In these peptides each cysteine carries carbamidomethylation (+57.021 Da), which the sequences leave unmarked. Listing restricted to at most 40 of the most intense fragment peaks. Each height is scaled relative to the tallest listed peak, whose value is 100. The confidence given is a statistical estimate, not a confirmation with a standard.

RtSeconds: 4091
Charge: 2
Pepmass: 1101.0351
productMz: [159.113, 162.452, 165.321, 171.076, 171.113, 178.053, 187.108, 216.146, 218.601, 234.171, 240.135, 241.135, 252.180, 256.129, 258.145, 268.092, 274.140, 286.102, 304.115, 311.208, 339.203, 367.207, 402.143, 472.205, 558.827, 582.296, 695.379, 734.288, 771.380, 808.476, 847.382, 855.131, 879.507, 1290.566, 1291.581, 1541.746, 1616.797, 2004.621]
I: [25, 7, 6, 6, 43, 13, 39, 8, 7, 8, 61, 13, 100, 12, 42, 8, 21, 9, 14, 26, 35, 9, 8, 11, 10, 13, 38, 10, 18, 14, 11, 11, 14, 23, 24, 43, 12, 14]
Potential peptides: {"AVSVSTDPSGCNFAILQSDPK[Label:13C(6)15N(2)]": 0.90}
Modifications: a heavy SILAC label on K21
Intensity explained: 74%
Cleavages seen: 9 of 20
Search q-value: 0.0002
Protein match: Inhibitor of Bruton tyrosine kinase (IBTK, Q9P2D0)
Species: Homo sapiens
Precursor neutral mass: 2200.056 Da
Stretches of unproven order: A1-V2, V4-D7, P8-F13, Q17-S18, P20-K21
Peaks accounted for: y2 at 252.180; y3 at 367.207; y5 at 582.296; y6 at 695.379; y7 at 808.476; y8 at 879.507; y14 at 1541.746; y14 2+ at 771.380; b2 at 171.113; b3 at 258.145; y2-H2O at 234.171; b3-H2O at 240.135; b4-H2O at 339.203; int VS-CO at 159.113; int VS at 187.108; int SVS-H2O at 256.129; int SVS at 274.140; int STD-H2O at 286.102; int STD at 304.115; int PSGC at 402.143; b3-H2O isotope at 241.135

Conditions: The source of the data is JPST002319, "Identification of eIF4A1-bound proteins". The sample under study is from Homo sapiens. The protease here was trypsin. Instrument | Q Exactive.